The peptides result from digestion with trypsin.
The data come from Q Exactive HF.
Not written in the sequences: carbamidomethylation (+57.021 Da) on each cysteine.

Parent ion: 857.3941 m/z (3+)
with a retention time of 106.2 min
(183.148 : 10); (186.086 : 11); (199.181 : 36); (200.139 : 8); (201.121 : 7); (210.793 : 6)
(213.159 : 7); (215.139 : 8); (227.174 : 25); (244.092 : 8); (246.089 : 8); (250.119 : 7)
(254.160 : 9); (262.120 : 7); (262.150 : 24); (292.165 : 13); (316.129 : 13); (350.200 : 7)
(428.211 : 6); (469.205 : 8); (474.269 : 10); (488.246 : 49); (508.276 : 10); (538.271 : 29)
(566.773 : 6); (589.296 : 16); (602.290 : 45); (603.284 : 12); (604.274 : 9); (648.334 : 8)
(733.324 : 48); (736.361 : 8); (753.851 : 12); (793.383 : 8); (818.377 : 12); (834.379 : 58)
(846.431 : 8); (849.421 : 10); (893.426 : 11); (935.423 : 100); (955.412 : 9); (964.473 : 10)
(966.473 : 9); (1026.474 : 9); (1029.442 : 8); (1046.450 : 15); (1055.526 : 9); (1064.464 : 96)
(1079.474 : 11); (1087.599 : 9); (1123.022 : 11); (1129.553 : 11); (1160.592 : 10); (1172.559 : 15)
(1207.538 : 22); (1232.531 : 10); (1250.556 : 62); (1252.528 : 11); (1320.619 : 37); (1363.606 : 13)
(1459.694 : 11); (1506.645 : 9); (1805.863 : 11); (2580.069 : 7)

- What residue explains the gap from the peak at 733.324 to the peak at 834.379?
  It works out to 101.055, which fits threonine (T) (residue mass 101.048).

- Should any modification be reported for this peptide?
  No.

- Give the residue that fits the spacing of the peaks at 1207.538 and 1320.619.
  Difference 113.081, in line with leucine or isoleucine (L/I) (residue mass 113.084).

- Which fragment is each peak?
  186.09 (int(NA)); 244.09 (int(DQ)); 246.09 (int(MN)); 262.15 (y(2)); 292.17 (b(2)); 316.13 (int(WE)); 428.21 (int(ADQL)); 488.25 (y(4)); 602.29 (y(5)); 604.27 (b(11)++); 648.33 (b(6)); 733.32 (y(6)); 753.85 (b(13)++); 818.38 (b(14)++); 834.38 (y(7)); 893.43 (b(8)); 935.42 (y(8)); 1046.45 (y(9)-H2O); 1064.46 (y(9)); 1079.47 (b(10)); 1207.54 (b(11)); 1232.53 (y(10)-H2O); 1250.56 (y(10)); 1320.62 (b(12)); 1363.61 (y(11))

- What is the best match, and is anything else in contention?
  YKGLGEMNADQLWETTMNPESR 0.99

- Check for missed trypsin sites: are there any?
  1 altogether: after K2.

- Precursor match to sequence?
  The computed m/z is 857.3932; the error is therefore +1.1 ppm.

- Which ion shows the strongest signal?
  m/z 935.423 corresponds to y(8), i.e. the last 8 residues (TTMNPESR), charge 1+.